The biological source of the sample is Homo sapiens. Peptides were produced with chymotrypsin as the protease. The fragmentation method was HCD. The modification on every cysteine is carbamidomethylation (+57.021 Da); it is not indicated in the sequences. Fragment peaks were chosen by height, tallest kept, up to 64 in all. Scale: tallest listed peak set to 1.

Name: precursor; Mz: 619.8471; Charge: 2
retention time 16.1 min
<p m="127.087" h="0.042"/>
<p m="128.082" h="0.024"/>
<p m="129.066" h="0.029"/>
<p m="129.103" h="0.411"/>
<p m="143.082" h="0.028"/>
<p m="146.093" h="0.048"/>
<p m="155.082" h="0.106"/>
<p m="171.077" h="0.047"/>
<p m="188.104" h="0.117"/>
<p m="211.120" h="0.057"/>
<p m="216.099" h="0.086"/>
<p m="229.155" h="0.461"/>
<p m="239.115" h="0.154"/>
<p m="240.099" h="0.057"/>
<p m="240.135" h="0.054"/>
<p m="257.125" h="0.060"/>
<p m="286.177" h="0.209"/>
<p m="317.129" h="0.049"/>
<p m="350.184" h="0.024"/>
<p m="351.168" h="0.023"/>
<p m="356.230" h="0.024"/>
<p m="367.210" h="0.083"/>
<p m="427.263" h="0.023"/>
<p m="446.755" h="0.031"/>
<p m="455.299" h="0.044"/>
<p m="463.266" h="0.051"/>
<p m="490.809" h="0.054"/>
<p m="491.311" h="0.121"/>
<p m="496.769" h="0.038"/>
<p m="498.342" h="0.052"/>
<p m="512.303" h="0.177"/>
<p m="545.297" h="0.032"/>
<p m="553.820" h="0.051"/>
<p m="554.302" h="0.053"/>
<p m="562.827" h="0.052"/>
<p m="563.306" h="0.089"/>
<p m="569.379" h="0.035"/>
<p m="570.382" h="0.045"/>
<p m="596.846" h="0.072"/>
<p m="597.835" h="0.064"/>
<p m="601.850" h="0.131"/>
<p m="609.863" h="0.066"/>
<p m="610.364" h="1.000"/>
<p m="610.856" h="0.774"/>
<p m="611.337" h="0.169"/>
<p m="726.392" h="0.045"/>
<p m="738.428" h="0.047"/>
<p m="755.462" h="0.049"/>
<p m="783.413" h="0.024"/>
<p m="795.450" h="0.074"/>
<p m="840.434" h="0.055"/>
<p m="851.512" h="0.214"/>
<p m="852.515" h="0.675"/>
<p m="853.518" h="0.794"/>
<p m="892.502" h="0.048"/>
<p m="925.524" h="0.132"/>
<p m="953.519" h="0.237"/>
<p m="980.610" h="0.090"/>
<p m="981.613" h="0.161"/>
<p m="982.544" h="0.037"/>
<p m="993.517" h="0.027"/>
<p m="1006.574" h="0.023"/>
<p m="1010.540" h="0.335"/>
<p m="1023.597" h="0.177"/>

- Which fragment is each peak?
  229.16 y2, 286.18 y3, 1023.60 y10, 512.30 y10(2+), 562.83 y11(2+), 216.10 b2, 726.39 b6, 783.41 b7, 840.43 b8, 953.52 b9, 1010.54 b10, 554.30 b11(2+), 1006.57 y10-NH3, 553.82 y11-H2O(2+), 993.52 b10-NH3, 496.77 b10-H2O(2+), 545.30 b11-H2O(2+), 188.10 a2, 925.52 a9, 982.54 a10, 611.34 prec-NH3(2+)

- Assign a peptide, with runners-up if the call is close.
  * NTPRKEGGLGPL (prob. 99%)

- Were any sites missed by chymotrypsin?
  After L9; 1 in total.